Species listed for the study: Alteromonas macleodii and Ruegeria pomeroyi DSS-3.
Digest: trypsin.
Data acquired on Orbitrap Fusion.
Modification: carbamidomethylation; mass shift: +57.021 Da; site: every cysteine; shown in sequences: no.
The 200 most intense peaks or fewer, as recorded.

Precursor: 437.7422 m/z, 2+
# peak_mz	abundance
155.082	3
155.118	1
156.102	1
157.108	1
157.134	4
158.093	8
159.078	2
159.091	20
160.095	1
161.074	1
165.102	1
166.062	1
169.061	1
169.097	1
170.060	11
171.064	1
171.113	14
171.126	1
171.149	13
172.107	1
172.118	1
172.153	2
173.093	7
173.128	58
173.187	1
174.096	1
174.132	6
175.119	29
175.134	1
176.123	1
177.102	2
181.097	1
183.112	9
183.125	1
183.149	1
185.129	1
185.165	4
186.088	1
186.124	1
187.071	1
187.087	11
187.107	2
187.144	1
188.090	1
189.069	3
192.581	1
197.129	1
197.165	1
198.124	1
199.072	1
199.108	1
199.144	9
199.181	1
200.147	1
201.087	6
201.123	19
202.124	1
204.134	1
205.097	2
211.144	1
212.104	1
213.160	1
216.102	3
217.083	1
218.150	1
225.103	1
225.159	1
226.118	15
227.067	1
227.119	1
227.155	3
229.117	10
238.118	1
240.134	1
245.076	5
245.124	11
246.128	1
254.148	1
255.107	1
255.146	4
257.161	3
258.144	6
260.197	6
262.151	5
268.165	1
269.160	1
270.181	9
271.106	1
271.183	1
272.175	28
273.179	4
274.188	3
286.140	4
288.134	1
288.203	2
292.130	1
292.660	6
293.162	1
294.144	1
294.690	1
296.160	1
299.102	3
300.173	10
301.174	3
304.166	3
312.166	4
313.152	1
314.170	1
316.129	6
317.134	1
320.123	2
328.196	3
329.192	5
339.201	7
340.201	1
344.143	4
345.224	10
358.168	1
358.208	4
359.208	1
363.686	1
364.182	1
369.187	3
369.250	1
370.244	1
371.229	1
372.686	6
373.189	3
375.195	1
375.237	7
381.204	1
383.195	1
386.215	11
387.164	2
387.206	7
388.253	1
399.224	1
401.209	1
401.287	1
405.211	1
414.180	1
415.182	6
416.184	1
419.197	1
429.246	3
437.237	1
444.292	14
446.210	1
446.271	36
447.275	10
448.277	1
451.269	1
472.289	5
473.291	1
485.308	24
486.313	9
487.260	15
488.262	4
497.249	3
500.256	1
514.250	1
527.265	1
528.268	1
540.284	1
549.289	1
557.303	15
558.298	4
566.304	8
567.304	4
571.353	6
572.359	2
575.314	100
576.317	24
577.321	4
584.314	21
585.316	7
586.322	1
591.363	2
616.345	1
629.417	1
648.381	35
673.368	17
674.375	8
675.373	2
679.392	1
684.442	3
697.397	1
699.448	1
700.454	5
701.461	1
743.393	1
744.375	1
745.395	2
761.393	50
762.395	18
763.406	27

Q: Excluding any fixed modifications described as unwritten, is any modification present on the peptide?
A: None to report.

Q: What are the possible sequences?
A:
* IWEALSR (confidence 99%)

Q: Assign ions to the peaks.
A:
575.314: y_5
761.393: y_6
446.271: y_4
175.119: y_1
272.175: a_2
576.317: y_5 isotope
159.091: imm(W)
762.395: y_6 isotope
557.303: y_5-H2O
245.124: y_2-NH3
300.173: b_2
447.275: y_4 isotope
158.093: y_1-NH3
375.237: y_3
372.686: y_6-NH3++
262.151: y_2
358.208: y_3-NH3
577.321: y_5 2nd isotope
273.179: a_2 isotope
373.189: y_6-NH3++ isotope
429.246: y_4-NH3
301.174: b_2 isotope
387.164: int. WEA
296.160: int. EAL-H2O
246.128: y_2-NH3 isotope
176.123: y_1 isotope
314.170: int. EAL
157.108: y_1-H2O
448.277: y_4 2nd isotope
359.208: y_3-NH3 isotope
160.095: imm(W) isotope
381.204: y_6++

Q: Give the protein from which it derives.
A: Peptidoglycan binding protein, putative (SPO1929, Q5LS41, Ruegeria pomeroyi), residues 521 to 527.

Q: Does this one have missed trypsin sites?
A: There are none.